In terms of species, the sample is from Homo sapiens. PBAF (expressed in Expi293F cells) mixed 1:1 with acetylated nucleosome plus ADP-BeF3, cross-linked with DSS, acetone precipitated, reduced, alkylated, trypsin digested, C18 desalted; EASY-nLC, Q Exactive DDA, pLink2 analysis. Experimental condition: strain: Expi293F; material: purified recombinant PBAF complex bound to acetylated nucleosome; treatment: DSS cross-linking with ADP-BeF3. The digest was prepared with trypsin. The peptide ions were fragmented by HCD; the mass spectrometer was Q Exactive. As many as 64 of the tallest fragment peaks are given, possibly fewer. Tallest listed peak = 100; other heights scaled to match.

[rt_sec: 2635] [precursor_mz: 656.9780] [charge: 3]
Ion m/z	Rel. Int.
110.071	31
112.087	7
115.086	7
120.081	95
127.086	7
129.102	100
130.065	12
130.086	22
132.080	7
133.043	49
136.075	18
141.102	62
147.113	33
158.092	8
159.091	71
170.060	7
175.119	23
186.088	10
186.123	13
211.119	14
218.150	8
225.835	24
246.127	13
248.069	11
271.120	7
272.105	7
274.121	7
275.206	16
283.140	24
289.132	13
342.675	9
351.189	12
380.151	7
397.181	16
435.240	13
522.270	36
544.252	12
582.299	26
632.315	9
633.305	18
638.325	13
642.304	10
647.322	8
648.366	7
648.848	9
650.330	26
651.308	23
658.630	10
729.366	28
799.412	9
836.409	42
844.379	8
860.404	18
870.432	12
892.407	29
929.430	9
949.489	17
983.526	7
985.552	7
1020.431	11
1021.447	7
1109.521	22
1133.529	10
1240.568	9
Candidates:
1) K(+57.02)PGQNFMC(+57.02)LWQSC(+57.02)KK: 50%
2) (+57.02)-KPGQNFMC(+57.02)LWQSC(+57.02)KK: 40%
Same sequence; the site is what is uncertain.
Measured neutral mass: 1967.912 Da
Explained peaks for the first candidate: 147.113 [y1 +K]; 275.206 [y2 +K]; 435.240 [y3 +C(+57.02)]; 522.270 [y4 +S]; 650.330 [y5 +Q]; 836.409 [y6 +W]; 949.489 [y7 +L]; 1109.521 [y8 +C(+57.02)]; 1240.568 [y9 +M]; 892.407 [y14(2+)]; 582.299 [b5]; 729.366 [b6 +F]; 860.404 [b7 +M]; 1020.431 [b8 +C(+57.02)]; 1133.529 [b9 +L]; 129.102 [y1-H2O]; 130.086 [y1-NH3]; 632.315 [y5-H2O]; 633.305 [y5-NH3]; 283.140 [b5-NH3(2+)]; 651.308 [precursor-NH3(3+)]; 158.092 [int GQ-CO]; 186.088 [int GQ]; 246.127 [int C(+57.02)L-CO]; 248.069 [int SC(+57.02)]; 274.121 [int C(+57.02)L]; 289.132 [int C(+57.02)K]; 397.181 [int PGQN]; 544.252 [int PGQNF]; 120.081 [Imm-F]; 133.043 [Imm-C(cam)]; 159.091 [Imm-W]